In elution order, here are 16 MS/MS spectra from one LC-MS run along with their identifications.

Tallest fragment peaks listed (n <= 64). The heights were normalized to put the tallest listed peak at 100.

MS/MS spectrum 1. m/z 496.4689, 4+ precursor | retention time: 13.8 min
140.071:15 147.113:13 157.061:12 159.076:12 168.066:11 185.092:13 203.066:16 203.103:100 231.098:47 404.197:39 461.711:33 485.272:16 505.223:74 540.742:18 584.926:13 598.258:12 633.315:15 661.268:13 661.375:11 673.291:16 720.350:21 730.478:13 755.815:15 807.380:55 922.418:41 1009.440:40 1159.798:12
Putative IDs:
- TEK[GG]SGGNDASDSSDNKEK | 99%
Elemental formula: C75H123N25O38
Monoisotopic mass: 1981.8461 Da
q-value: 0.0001
Assigned peaks:
- 147.11: y1
- 159.08: AS internal
- 203.07: SD internal
- 203.10: a2
- 231.10: b2
- 404.20: y7^2+
- 461.71: y8^2+
- 505.22: y9^2+
- 540.74: y10^2+
- 584.93: y16^3+
- 598.26: y11^2+
- 633.32: y5
- 720.35: y6
- 755.82: y15^2+
- 807.38: y7
- 922.42: y8
- 1009.44: y9

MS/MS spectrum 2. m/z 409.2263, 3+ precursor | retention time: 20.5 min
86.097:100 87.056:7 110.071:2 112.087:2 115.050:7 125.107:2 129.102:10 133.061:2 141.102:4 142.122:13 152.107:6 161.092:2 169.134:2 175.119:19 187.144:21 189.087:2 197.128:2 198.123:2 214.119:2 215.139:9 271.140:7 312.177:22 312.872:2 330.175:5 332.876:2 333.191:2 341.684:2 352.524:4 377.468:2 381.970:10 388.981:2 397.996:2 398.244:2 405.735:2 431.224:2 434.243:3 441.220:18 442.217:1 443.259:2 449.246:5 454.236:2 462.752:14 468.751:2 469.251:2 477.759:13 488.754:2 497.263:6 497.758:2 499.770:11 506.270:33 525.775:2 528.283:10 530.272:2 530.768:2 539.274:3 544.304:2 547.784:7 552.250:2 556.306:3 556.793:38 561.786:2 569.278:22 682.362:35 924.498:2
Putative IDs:
- LTSK[GG]LQEHR | 99%
Elemental formula: C51H88N18O17
Monoisotopic mass: 1224.6575 Da
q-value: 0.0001
Assigned peaks:
- 86.10: Imm-L/I
- 110.07: Imm-H
- 112.09: Imm-R-17
- 161.09: TS-28 internal
- 175.12: y1
- 187.14: a2
- 189.09: TS internal
- 197.13: b2-18
- 215.14: b2
- 312.18: y2
- 330.18: SK[GG] internal
- 341.68: y5^2+
- 431.22: TSK[GG] internal
- 441.22: y3
- 443.26: SK[GG]L internal
- 454.24: y6-17^2+
- 462.75: y6^2+
- 497.26: y7-18^2+
- 497.76: y7-17^2+
- 506.27: y7^2+
- 544.30: b4
- 547.78: y8-18^2+
- 552.25: y4-17
- 556.79: y8^2+
- 569.28: y4
- 682.36: y5
- 924.50: y6

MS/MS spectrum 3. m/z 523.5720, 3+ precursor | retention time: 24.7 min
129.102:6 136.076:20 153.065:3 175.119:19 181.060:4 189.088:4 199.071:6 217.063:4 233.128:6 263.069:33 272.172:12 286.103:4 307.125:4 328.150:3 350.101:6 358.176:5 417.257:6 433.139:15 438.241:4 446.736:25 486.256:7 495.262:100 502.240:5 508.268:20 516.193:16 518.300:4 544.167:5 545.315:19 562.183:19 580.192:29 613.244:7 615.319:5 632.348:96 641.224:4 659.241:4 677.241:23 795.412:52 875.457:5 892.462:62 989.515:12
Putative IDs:
- M[Oxidation]DSTEPPYSQK[GG]R | 99%
Elemental formula: C64H101N19O25S
Monoisotopic mass: 1567.6937 Da
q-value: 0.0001
Assigned peaks:
- 136.08: Imm-Y
- 175.12: y1
- 189.09: ST internal
- 199.07: b2-64
- 263.07: b2
- 286.10: b3-64
- 328.15: TEP internal
- 350.10: b3
- 358.18: PPY internal
- 417.26: y2
- 433.14: b4-18
- 446.74: y6^2+
- 486.26: y7-18^2+
- 495.26: y7^2+
- 502.24: precursor-64^3+
- 516.19: b5-64
- 545.32: y3
- 562.18: b5-18
- 580.19: b5
- 613.24: b6-64
- 615.32: y4-17
- 632.35: y4
- 677.24: b6
- 795.41: y5
- 892.46: y6
- 989.52: y7

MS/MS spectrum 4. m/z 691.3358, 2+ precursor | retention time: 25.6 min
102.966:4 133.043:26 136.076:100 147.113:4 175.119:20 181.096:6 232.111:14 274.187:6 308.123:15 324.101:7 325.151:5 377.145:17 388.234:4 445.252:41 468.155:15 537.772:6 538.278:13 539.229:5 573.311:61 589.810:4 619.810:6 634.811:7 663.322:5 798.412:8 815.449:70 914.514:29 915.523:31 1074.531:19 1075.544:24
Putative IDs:
- SGYC[Carbamidomethyl]VK[GG]QGNVR | 99%
Elemental formula: C56H92N20O19S
Monoisotopic mass: 1380.6568 Da
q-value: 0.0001
Assigned peaks:
- 133.04: Imm-C(cam)
- 136.08: Imm-Y
- 175.12: y1
- 274.19: y2
- 308.12: b3
- 324.10: YC[Carbamidomethyl] internal
- 388.23: y3
- 445.25: y4
- 468.16: b4
- 537.77: y8^2+
- 573.31: y5
- 798.41: y6-17
- 815.45: y6
- 914.51: y7
- 915.52: y7 iso1

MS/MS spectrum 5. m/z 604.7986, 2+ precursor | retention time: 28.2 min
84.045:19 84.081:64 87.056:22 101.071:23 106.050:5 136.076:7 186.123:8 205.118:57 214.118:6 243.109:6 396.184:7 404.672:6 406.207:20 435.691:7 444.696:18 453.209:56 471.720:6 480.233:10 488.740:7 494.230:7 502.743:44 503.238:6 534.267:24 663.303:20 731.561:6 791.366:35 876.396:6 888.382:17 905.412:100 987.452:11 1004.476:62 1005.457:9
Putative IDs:
- K[GG]YQEQNVVS | 99%
Elemental formula: C51H81N15O19
Monoisotopic mass: 1207.5833 Da
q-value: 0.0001
Assigned peaks:
- 84.05: Imm-E-18
- 87.06: Imm-N
- 101.07: Imm-Q
- 106.05: y1
- 136.08: Imm-Y
- 186.12: NV-28 internal
- 205.12: y2
- 214.12: NV internal
- 243.11: QN internal
- 396.18: b5^2+
- 406.21: b2
- 444.70: b6-17^2+
- 453.21: b6^2+
- 494.23: b7-17^2+
- 502.74: b7^2+
- 534.27: b3
- 663.30: b4
- 791.37: b5
- 888.38: b6-17
- 905.41: b6
- 987.45: b7-17
- 1004.48: b7

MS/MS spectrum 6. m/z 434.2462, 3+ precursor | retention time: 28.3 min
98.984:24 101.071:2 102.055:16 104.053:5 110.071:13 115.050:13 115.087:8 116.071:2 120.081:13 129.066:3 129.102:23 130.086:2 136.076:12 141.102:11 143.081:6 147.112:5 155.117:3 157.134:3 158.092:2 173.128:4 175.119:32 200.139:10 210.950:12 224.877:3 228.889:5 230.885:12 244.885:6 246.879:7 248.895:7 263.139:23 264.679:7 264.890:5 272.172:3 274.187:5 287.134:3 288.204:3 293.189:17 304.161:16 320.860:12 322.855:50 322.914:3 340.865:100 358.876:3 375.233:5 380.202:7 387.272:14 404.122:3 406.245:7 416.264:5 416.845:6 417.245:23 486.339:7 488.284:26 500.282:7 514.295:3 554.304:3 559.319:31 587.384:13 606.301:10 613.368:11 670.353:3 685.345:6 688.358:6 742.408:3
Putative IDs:
- KK[GG]EIEAAIER | 90%
- K[GG]KEIEAAIER | 5%
The site of the modification is ambiguous.
Elemental formula: C55H97N17O19
Monoisotopic mass: 1299.7147 Da
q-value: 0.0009
Assigned peaks (first sequence):
- 102.06: Imm-E
- 158.09: y1-17
- 175.12: y1
- 287.13: y2-17
- 304.16: y2
- 417.25: y3
- 488.28: y4
- 500.28: b3
- 559.32: y5
- 613.37: b4
- 670.35: y6-18
- 688.36: y6
- 742.41: b5

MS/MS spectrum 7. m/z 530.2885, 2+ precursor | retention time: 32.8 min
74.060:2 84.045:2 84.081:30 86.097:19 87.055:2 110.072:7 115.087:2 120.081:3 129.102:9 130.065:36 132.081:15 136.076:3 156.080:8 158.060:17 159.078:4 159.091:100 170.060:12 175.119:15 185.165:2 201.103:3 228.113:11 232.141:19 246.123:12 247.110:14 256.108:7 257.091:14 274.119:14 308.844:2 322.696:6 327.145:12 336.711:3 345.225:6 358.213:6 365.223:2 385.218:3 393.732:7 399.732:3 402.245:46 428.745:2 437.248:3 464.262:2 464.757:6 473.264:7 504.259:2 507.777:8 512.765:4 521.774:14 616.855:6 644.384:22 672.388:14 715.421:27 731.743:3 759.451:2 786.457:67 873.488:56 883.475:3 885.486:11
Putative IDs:
- WSAAK[GG]GIGR | 99%
Elemental formula: C46H74N16O13
Monoisotopic mass: 1058.5621 Da
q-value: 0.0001
Assigned peaks:
- 86.10: Imm-L/I
- 159.08: SA internal
- 159.09: Imm-W
- 175.12: y1
- 232.14: y2
- 246.12: a2
- 256.11: b2-18
- 274.12: b2
- 322.70: y5^2+
- 327.15: b3-18
- 345.23: y3
- 358.21: y6^2+
- 385.22: y4-17
- 393.73: y7^2+
- 402.25: y4
- 437.25: y8^2+
- 521.77: precursor-17^2+
- 644.38: y5
- 715.42: y6
- 786.46: y7
- 873.49: y8

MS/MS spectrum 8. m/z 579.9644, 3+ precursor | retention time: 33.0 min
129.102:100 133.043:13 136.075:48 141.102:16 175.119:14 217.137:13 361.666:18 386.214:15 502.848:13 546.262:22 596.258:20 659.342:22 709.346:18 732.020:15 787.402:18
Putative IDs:
- HC[Carbamidomethyl]QAVLK[GG]QLNEQR | 99%
Elemental formula: C71H120N26O23S
Monoisotopic mass: 1736.8740 Da
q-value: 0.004
Assigned peaks:
- 133.04: Imm-C(cam)
- 175.12: y1
- 546.26: y4
- 596.26: b5
- 659.34: y5
- 709.35: b6
- 787.40: y6

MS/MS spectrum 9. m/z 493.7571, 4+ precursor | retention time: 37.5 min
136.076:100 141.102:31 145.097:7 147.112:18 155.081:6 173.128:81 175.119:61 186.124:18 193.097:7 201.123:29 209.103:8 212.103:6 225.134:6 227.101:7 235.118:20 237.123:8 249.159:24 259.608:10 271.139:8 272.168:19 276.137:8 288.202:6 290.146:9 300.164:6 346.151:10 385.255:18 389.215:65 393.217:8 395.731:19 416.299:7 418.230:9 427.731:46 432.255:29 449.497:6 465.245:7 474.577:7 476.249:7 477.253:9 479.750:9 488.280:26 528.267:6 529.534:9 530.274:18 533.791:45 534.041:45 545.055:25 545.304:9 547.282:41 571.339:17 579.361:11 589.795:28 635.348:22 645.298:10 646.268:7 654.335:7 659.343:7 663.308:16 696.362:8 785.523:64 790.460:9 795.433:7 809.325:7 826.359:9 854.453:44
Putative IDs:
- HPELADK[GG]NVPNLHVM[Oxidation]K | 90%
Elemental formula: C85H138N26O26S
Monoisotopic mass: 1970.9996 Da
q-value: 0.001
Assigned peaks:
- 147.11: y1
- 235.12: b2
- 276.14: y2-18
- 346.15: b3-18
- 393.22: y3
- 395.73: y7-64^2+
- 427.73: y7^2+
- 530.27: y4
- 579.36: y5-64
- 645.30: b6-18
- 663.31: b6
- 790.46: y7-64
- 854.45: y7

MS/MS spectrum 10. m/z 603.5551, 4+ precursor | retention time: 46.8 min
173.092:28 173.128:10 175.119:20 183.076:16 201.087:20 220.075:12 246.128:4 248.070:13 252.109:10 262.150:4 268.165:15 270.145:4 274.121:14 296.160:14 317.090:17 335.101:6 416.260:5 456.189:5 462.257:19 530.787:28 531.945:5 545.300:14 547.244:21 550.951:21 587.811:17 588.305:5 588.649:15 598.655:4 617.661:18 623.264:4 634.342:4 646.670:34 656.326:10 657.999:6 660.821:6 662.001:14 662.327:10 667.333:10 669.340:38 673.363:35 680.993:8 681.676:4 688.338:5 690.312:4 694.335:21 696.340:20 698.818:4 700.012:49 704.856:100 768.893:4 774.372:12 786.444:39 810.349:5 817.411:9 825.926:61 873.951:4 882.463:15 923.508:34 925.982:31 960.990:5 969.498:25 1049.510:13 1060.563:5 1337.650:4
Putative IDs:
- EAIC[Carbamidomethyl]SSLK[GG]AYNHHIQELQR | 99%
Elemental formula: C102H163N33O33S
Monoisotopic mass: 2410.1812 Da
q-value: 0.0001
Assigned peaks:
- 173.09: a2
- 175.12: y1
- 183.08: b2-18
- 201.09: b2
- 220.08: C[Carbamidomethyl]S-28 internal
- 246.13: IC[Carbamidomethyl]-28 internal
- 248.07: C[Carbamidomethyl]S internal
- 252.11: NH internal
- 274.12: IC[Carbamidomethyl] internal
- 296.16: b3-18
- 317.09: C[Carbamidomethyl]SS-18 internal
- 335.10: C[Carbamidomethyl]SS internal
- 416.26: y3
- 456.19: b4-18
- 462.26: y7^2+
- 530.79: y8^2+
- 545.30: y4
- 550.95: y12^3+
- 587.81: y9^2+
- 588.65: y13^3+
- 617.66: y14^3+
- 646.67: y15^3+
- 656.33: y5-17
- 660.82: y10-17^2+
- 669.34: y10^2+
- 673.36: y5
- 696.34: y11-17^2+
- 700.01: y16^3+
- 704.86: y11^2+
- 786.44: y6
- 817.41: y12-17^2+
- 825.93: y12^2+
- 873.95: y13-17^2+
- 882.46: y13^2+
- 923.51: y7
- 925.98: y14^2+
- 960.99: y15-17^2+
- 969.50: y15^2+
- 1049.51: y16^2+
- 1060.56: y8

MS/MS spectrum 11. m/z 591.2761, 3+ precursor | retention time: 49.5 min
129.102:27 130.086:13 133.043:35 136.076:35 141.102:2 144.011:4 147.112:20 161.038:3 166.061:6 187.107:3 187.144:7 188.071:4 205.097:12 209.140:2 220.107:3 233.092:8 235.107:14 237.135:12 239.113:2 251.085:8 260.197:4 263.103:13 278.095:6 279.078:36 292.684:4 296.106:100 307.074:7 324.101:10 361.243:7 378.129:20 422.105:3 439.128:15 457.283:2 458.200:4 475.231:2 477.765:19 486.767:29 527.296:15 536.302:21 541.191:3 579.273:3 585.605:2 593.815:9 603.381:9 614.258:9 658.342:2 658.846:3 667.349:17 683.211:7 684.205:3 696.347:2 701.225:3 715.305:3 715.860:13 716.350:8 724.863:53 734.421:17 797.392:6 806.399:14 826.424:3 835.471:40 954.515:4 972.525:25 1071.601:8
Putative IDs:
- C[Carbamidomethyl]YDFDVHTMK[GG]TLK | 99%
Elemental formula: C77H118N20O24S2
Monoisotopic mass: 1770.8069 Da
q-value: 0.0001
Assigned peaks:
- 129.10: y1-18
- 130.09: y1-17
- 133.04: a1
- 136.08: Imm-Y
- 147.11: y1
- 209.14: VH-28 internal
- 235.11: DF-28 internal
- 237.14: VH internal
- 239.11: HT internal
- 260.20: y2
- 263.10: DF internal
- 296.11: a2
- 324.10: b2
- 361.24: y3
- 378.13: DFD internal
- 439.13: b3
- 475.23: TMK[GG] internal
- 477.77: y7-18^2+
- 486.77: y7^2+
- 527.30: y8-18^2+
- 536.30: y8^2+
- 541.19: YDFD internal
- 585.61: precursor-17^3+
- 593.82: y9^2+
- 603.38: y4
- 658.34: y10-18^2+
- 658.85: y10-18^2+ iso1
- 667.35: y10^2+
- 683.21: b5-18
- 701.23: b5
- 715.86: y11-18^2+
- 716.35: y11-17^2+
- 724.86: y11^2+
- 734.42: y5
- 797.39: y12-18^2+
- 806.40: y12^2+
- 835.47: y6
- 954.52: y7-18
- 972.53: y7
- 1071.60: y8

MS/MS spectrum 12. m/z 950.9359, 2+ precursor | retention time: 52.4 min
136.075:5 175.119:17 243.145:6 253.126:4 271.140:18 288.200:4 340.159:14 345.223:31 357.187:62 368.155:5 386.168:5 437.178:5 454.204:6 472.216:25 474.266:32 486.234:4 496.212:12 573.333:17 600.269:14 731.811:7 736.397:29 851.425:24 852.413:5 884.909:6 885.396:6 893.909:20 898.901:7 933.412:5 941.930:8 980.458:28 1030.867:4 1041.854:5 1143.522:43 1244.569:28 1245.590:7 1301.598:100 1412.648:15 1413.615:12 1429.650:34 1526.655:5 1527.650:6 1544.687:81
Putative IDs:
- NK[GG]DQGTYEDYVEGLR | 99%
Elemental formula: C80H121N23O31
Monoisotopic mass: 1899.8599 Da
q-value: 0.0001
Assigned peaks:
- 136.08: Imm-Y
- 175.12: y1
- 288.20: y2
- 340.16: b2-17
- 345.22: y3
- 357.19: b2
- 454.20: b3-18
- 472.22: b3
- 474.27: y4
- 573.33: y5
- 600.27: b4
- 736.40: y6
- 851.43: y7
- 884.91: y14-18^2+
- 885.40: y14-17^2+
- 893.91: y14^2+
- 941.93: precursor-18^2+
- 980.46: y8
- 1143.52: y9
- 1244.57: y10
- 1301.60: y11
- 1412.65: y12-17
- 1429.65: y12
- 1526.66: y13-18
- 1527.65: y13-17
- 1544.69: y13

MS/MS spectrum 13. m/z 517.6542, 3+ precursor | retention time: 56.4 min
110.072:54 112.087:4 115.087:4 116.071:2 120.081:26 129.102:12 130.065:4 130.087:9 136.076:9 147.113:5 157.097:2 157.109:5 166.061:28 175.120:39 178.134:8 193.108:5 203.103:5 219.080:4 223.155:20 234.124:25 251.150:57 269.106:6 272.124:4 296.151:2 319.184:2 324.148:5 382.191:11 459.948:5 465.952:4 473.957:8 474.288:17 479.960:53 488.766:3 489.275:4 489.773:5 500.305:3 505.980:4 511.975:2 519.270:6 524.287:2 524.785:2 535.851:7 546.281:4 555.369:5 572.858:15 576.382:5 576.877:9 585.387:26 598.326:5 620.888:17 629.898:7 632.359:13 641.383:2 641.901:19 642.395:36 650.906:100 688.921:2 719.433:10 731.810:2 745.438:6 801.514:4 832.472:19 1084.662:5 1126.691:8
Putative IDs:
- LHMVLRPFLLRR | 99%
Elemental formula: C72H123N23O13S
Monoisotopic mass: 1549.9391 Da
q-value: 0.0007
Assigned peaks:
- 110.07: Imm-H
- 112.09: Imm-R-17
- 120.08: Imm-F
- 157.11: y1-18
- 175.12: y1
- 223.16: a2
- 251.15: b2
- 269.11: HM internal
- 382.19: b3
- 479.96: y11^3+
- 489.28: b8-17^2+
- 489.77: b8-17^2+ iso1
- 500.31: MVLR internal
- 511.98: precursor-17^3+
- 535.85: y8^2+
- 576.88: y9-17^2+
- 585.39: y9^2+
- 642.40: y10-17^2+
- 650.91: y10^2+
- 688.92: b11^2+
- 719.43: y11^2+
- 801.51: y6

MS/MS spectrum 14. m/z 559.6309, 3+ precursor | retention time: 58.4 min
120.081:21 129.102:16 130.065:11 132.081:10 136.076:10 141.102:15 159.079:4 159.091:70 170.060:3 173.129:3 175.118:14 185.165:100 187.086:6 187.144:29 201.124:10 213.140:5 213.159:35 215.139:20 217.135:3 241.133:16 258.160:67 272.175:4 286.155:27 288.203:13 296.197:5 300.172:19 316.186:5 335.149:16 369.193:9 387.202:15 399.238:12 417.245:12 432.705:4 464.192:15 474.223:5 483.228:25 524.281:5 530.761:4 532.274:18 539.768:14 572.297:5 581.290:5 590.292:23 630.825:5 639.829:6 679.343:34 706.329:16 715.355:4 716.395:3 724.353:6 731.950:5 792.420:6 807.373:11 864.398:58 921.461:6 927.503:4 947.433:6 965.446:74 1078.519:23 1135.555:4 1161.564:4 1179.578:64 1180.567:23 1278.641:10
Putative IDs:
- VLWVTLTGTK[GG]EC[Carbamidomethyl]R | 99%
Elemental formula: C73H121N21O22S
Monoisotopic mass: 1675.8716 Da
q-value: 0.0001
Assigned peaks:
- 159.09: Imm-W
- 173.13: VT-28 internal
- 175.12: y1
- 185.17: a2
- 187.14: TL-28 internal
- 201.12: VT internal
- 213.16: b2
- 215.14: TL internal
- 258.16: WV-28 internal
- 272.18: LW-28 internal
- 286.16: WV internal
- 300.17: LW internal
- 316.19: TLT internal
- 335.15: y2
- 369.19: WVT-18 internal
- 387.20: WVT internal
- 399.24: b3
- 432.71: y6^2+
- 464.19: y3
- 474.22: y7-18^2+
- 483.23: y7^2+
- 530.76: y8-18^2+
- 539.77: y8^2+
- 581.29: y9-18^2+
- 590.29: y9^2+
- 630.83: y10-18^2+
- 639.83: y10^2+
- 706.33: y4
- 724.35: y11-17^2+
- 807.37: y5
- 864.40: y6
- 947.43: y7-18
- 965.45: y7
- 1078.52: y8
- 1161.56: y9-18
- 1179.58: y9
- 1278.64: y10

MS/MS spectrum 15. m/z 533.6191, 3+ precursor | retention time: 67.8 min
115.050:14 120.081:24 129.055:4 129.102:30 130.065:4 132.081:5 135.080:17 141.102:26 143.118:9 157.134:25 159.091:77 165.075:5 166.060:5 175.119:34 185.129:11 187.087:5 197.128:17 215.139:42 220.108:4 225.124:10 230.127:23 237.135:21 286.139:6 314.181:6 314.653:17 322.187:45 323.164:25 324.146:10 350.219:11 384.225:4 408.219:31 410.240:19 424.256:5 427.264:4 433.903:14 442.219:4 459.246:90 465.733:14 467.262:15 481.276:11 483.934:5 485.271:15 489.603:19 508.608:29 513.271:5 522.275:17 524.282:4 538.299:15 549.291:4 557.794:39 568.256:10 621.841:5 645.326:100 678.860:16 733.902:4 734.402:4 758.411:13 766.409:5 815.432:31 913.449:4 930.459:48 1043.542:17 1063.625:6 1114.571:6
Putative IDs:
- ELK[GG]ALDGLWHFR | 99%
Elemental formula: C74H111N21O19
Monoisotopic mass: 1597.8365 Da
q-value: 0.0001
Assigned peaks:
- 120.08: Imm-F
- 157.13: AL-28 internal
- 159.09: Imm-W
- 175.12: y1
- 185.13: AL internal
- 215.14: a2
- 225.12: b2-18
- 230.13: y3^2+
- 286.14: LDG internal
- 314.18: K[GG]A internal
- 314.65: y4-17^2+
- 322.19: y2
- 323.16: y4^2+
- 324.15: WH internal
- 408.22: y6^2+
- 427.26: LK[GG]A internal
- 442.22: y3-17
- 459.25: y3
- 465.73: y7^2+
- 467.26: b3-18
- 485.27: b3
- 513.27: y8-18^2+
- 522.28: y8^2+
- 538.30: b4-18
- 557.79: y9^2+
- 645.33: y4
- 678.86: y10^2+
- 758.41: y5
- 766.41: b6-18
- 815.43: y6
- 930.46: y7
- 1043.54: y8
- 1114.57: y9

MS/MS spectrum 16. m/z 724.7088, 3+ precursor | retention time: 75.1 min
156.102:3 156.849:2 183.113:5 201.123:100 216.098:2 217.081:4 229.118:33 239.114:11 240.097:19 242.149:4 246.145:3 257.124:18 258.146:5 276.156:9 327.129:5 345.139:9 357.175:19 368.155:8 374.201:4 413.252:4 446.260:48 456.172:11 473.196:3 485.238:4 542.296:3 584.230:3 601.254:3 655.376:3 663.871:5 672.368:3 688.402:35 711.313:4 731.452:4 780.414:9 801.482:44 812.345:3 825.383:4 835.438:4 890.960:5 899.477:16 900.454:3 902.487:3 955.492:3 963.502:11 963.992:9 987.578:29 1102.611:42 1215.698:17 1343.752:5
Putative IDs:
- DLQQQSEQLDSVLK[GG]GLEK | 99%
Elemental formula: C91H154N26O35
Monoisotopic mass: 2171.1070 Da
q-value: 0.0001
Assigned peaks:
- 201.12: a2
- 216.10: QS internal
- 217.08: SE internal
- 229.12: b2
- 242.15: LQ internal
- 257.12: QQ internal
- 258.15: y2-18
- 276.16: y2
- 327.13: QSE-18 internal
- 345.14: QSE internal
- 357.18: b3
- 413.25: LK[GG]G internal
- 446.26: y4
- 473.20: QQSE internal
- 485.24: b4
- 542.30: K[GG]GLE internal
- 663.87: y11-17^2+
- 672.37: y11^2+
- 688.40: y5
- 780.41: y13^2+
- 801.48: y6
- 812.35: b7-17
- 835.44: y14-18^2+
- 899.48: y15-18^2+
- 963.50: y16-18^2+
- 963.99: y16-17^2+
- 987.58: y8
- 1102.61: y9
- 1215.70: y10
- 1343.75: y11

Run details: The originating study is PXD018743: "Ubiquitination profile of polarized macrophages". Sample: Mus musculus. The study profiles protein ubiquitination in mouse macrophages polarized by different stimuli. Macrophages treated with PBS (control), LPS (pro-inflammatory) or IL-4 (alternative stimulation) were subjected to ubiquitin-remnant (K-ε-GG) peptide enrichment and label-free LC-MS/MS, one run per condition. The sample: material: macrophages; treatment: vehicle (PBS); extract: K-ε-GG ubiquitin remnant peptide enrichment. Cleaved with trypsin. Instrument used: Q Exactive. Fragmentation used: HCD.